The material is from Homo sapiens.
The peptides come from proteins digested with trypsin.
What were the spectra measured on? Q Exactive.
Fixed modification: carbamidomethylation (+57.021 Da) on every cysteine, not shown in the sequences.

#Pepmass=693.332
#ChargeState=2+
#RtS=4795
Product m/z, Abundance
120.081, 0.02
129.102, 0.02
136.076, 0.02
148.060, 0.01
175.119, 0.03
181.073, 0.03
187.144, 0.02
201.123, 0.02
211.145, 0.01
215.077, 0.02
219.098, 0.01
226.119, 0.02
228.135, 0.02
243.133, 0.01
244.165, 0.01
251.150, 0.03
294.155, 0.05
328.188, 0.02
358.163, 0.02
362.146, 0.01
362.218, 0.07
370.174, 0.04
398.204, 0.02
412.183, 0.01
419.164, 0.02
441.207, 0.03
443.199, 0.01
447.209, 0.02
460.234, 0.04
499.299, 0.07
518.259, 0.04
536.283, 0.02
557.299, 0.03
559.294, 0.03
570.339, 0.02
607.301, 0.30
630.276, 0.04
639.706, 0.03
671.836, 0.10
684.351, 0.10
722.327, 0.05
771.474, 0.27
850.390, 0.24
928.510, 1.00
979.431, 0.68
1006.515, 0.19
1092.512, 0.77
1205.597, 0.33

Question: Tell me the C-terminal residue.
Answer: Arginine, R.

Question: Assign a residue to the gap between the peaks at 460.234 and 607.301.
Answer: A difference of 147.067 is observed; it matches phenylalanine (F), residue mass 147.068.

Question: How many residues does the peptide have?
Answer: Residues: 11.

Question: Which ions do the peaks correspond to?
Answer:
m/z 175.12: y1 +R
m/z 460.23: y4 +PGM
m/z 607.30: y5 +F
m/z 722.33: y6 +D
m/z 850.39: y7 +Q
m/z 979.43: y8 +E
m/z 1092.51: y9 +I
m/z 1205.60: y10 +L
m/z 181.07: b1 +(+43.01)-H
m/z 294.16: b2 +L
m/z 536.28: b4 +IE
m/z 243.13: int. IE
m/z 120.08: imm(F)

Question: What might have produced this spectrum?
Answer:
1. (+43.01)-HLIEQDFPGMR, probability 90%